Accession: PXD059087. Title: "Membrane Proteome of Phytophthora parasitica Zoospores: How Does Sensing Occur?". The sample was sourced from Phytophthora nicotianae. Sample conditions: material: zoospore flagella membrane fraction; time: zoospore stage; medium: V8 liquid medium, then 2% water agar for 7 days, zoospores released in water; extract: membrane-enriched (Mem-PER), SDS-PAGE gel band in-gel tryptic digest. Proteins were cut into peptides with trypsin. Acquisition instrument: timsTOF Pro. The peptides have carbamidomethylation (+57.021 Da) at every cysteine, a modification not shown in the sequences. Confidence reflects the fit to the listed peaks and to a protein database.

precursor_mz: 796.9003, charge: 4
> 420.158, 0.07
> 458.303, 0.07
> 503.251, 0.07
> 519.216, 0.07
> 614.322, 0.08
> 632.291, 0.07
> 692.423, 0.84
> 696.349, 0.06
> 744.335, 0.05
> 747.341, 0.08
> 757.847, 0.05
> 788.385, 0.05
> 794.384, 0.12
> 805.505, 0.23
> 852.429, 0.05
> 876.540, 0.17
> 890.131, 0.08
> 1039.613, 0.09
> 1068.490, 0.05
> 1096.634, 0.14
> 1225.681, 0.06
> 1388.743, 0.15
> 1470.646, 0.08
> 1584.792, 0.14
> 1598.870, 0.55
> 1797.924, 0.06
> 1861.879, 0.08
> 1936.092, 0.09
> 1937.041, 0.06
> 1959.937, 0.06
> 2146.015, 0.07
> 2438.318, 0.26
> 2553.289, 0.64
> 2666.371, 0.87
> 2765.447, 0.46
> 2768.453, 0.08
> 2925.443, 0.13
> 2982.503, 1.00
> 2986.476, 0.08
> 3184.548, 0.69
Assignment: TTGCVLDSGDGVSHTVPIYEGYALPHAIVR
Confidence: 99%
Formula: C140H218N38O45S; Calculated monoisotopic mass: 3183.5659 Da; Precursor mass error: +1.9 ppm; Neutral mass: 3183.572 Da; Residues whose order the peaks leave open: S8-S13, H14-T15, P17-I18, P25-H26, A27-R30
Peak labels:
b4: 420.158
y4: 458.303
int(PIYE): 503.251
y6: 692.423
b15^2: 744.335
b7: 747.341
y7: 805.505
y8: 876.540
y9: 1039.613
y10: 1096.634
y11: 1225.681
y12: 1388.743
y14: 1598.870
y17: 1936.092
b19: 1959.937
b21: 2146.015
y24: 2553.289
y25: 2666.371
y26: 2765.447
y27: 2925.443
y28: 2982.503